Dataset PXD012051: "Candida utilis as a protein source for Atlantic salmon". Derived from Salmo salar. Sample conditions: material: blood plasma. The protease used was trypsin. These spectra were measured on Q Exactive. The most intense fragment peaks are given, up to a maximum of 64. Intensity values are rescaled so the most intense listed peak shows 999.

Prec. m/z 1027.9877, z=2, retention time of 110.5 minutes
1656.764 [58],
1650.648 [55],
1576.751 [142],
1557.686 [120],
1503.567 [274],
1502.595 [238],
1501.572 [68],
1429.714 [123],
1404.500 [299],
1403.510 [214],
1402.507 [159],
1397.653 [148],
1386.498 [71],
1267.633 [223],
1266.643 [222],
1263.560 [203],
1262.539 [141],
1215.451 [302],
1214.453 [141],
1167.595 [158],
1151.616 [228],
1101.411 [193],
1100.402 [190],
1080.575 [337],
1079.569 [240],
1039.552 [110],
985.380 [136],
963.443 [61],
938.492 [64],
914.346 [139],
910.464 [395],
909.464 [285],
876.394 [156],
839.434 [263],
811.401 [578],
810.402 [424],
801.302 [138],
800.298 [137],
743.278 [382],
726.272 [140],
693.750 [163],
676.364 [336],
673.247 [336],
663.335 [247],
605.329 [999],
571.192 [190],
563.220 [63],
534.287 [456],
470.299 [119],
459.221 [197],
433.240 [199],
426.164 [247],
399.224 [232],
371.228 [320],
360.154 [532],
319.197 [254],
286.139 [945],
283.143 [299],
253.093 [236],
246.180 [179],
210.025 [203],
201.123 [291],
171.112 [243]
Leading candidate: GIDIVC[Carbamidomethyl]N[Deamidated]DGATVYAPFDVK [very likely] or GLDIVC[Carbamidomethyl]N[Deamidated]DGATVYAPFDVK [long shot]
PTMs: carbamidomethylation on C6 and deamidation on N7; Chemical formula: C91H139N21O31S; Monoisotopic mass: 2053.9667 Da; Precursor error: -2.8 ppm; Explained intensity: 32%; Bonds covered: 12 of 18; Neutral mass: 2053.961 Da; Residues the ladder does not order: G1-I2, N7-D8, G9-A10, P15-D17, V18-K19
Peaks accounted for for the leading candidate:
1656.764 [58] y15,
1650.648 [55] ?,
1576.751 [142] ?,
1557.686 [120] y14,
1503.567 [274] ?,
1502.595 [238] ?,
1501.572 [68] ?,
1429.714 [123] ?,
1404.500 [299] ?,
1403.510 [214] ?,
1402.507 [159] ?,
1397.653 [148] y13,
1386.498 [71] ?,
1267.633 [223] ?,
1266.643 [222] ?,
1263.560 [203] ?,
1262.539 [141] ?,
1215.451 [302] ?,
1214.453 [141] ?,
1167.595 [158] y11,
1151.616 [228] ?,
1101.411 [193] ?,
1100.402 [190] ?,
1080.575 [337] ?,
1079.569 [240] ?,
1039.552 [110] y9,
985.380 [136] ?,
963.443 [61] ?,
938.492 [64] y8,
914.346 [139] ?,
910.464 [395] ?,
909.464 [285] ?,
876.394 [156] ?,
839.434 [263] y7,
811.401 [578] ?,
810.402 [424] ?,
801.302 [138] ?,
800.298 [137] ?,
743.278 [382] ?,
726.272 [140] ?,
693.750 [163] ?,
676.364 [336] y6,
673.247 [336] ?,
663.335 [247] ?,
605.329 [999] y5,
571.192 [190] ?,
563.220 [63] ?,
534.287 [456] ?,
470.299 [119] ?,
459.221 [197] int. PFDV,
433.240 [199] ?,
426.164 [247] ?,
399.224 [232] b4,
371.228 [320] a4,
360.154 [532] int. PFD,
319.197 [254] ?,
286.139 [945] b3,
283.143 [299] ?,
253.093 [236] ?,
246.180 [179] y2,
210.025 [203] ?,
201.123 [291] ?,
171.112 [243] b2